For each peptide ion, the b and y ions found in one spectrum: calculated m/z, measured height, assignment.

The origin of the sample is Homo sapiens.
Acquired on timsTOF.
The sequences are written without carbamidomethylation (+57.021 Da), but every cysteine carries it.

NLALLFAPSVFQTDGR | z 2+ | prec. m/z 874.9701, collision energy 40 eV
228.134	68	b(2)
299.171	100	b(3)
412.255	73	b(4)
448.215	45	y(4)
525.340	57	b(5)
576.274	28	y(5)
672.408	23	b(6)
723.342	41	y(6)
743.445	39	b(7)
822.410	20	y(7)
840.498	42	b(8)
909.442	20	y(8)
1006.495	77	y(9)
1026.598	26	b(10)
1077.532	56	y(10)
1224.601	37	y(11)
1337.685	27	y(12)
1450.769	23	y(13)
1517.800	15	b(14)
1521.806	27	y(14)

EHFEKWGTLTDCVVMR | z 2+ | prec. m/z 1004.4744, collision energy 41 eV
267.109	75	b(2)
306.159	22	y(2)
405.228	24	y(3)
414.177	50	b(3)
543.220	100	b(4)
664.327	40	y(5)
779.354	49	y(6)
880.402	69	y(7)
914.416	49	b(7)
993.486	50	y(8)
1151.555	21	y(10)
1337.634	16	y(11)
1344.622	34	b(11)
1465.729	16	y(12)

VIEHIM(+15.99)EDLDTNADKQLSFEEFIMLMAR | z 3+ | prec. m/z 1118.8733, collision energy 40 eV
490.281	47	y(4)
592.345	44	b(5)
734.405	38	y(6)
749.348	52	b(13)(2+)
881.474	34	y(7)
991.480	100	b(17)(2+)
1010.516	58	y(8)
1022.006	47	y(17)(2+)
1173.052	77	b(20)(2+)
1286.627	42	y(10)
1373.659	60	y(11)
1426.652	46	b(12)
1489.712	24	b(25)(2+)